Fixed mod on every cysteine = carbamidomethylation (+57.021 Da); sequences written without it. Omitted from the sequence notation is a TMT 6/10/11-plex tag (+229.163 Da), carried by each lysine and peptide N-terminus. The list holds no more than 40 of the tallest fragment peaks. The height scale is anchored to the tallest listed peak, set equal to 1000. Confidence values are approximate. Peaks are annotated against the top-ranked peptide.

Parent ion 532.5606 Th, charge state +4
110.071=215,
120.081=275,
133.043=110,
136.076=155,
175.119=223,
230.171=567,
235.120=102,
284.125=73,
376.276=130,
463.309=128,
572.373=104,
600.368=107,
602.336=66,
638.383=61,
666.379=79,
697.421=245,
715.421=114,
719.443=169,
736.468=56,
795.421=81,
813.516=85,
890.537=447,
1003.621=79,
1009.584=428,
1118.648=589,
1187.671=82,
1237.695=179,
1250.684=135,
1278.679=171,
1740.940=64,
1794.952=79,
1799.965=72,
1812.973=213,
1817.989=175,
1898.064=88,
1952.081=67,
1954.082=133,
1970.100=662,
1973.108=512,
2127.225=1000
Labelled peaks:
175.12	y1
736.47	y4
1009.58	y6
1237.70	y8
890.54	b4
1003.62	b5
1118.65	b6
1278.68	b7
572.37	y3-NH3
719.44	y4-NH3
1250.68	a7
2127.23	parent
120.08	F immonium
133.04	C(cam) immonium
230.17	whole tag
Best match: SKTDLDCIFGKR
Confidence: 99%
Close rivals: none
Modifications: only the fixed ones
Chemical formula: C85[13C]12H162N21[15N]3O26S
Explained intensity: 54%
From protein: PIN2/TERF1-interacting telomerase inhibitor 1 (PINX1, Q96BK5)
Location: 139-150
Precursor neutral mass: 2126.213 Da

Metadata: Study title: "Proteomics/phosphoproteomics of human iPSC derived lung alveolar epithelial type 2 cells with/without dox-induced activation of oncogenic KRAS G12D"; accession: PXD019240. The sample was prepared from Homo sapiens. Sample conditions: strain: iPSC line with NKX2-1 GFP and SFTPC tdTomato reporters; material: iPSC-derived alveolar epithelial type 2 cells; genotype: doxycycline-inducible KRAS G12D in AAVS1; extract: whole proteome; tmt mix: doxycycline vs vehicle. Digested with trypsin. Spectra from Q Exactive HF-X. Peaks come from MaxQuant's processed lists, in which most multiply charged fragments are given as 1+.